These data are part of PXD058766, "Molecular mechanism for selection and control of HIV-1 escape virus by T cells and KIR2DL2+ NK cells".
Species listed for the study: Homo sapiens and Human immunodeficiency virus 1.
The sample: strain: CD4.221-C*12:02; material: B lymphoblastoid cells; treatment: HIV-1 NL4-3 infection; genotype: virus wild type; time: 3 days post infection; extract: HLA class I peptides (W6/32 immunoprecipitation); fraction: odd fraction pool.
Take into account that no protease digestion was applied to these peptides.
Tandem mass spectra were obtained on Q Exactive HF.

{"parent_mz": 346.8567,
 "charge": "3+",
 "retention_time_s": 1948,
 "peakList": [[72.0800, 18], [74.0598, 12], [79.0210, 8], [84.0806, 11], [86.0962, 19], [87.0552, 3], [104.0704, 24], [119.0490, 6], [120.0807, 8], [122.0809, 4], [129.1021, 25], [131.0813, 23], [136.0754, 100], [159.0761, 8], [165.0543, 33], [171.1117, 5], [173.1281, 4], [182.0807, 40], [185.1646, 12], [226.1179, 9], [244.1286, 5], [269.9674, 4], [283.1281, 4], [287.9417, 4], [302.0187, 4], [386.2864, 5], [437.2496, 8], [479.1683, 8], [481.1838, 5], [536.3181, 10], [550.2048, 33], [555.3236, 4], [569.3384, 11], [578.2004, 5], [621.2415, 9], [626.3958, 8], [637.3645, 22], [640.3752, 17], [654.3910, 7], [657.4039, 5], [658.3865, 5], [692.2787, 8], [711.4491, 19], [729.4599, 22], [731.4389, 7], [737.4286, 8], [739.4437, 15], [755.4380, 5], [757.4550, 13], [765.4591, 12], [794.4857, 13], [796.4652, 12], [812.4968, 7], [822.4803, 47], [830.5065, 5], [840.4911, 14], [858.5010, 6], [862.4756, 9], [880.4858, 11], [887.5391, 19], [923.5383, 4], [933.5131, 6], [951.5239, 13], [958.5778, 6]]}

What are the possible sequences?
SADKTVRVY
Chance of being right: 0.99
Alternative assignments: none found

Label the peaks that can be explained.
72.0800 imm(V)
74.0598 imm(T)
84.0806 imm(K-NH3)
131.0813 a2
136.0754 imm(Y)
159.0761 b2
182.0807 y1
437.2496 y3
536.3181 y4
637.3645 y5
765.4591 y6
862.4756 y7-H2O
880.4858 y7
933.5131 y8-H2O
951.5239 y8

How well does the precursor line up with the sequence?
The calculated m/z comes out at 346.8575, for an error of -2.2 ppm.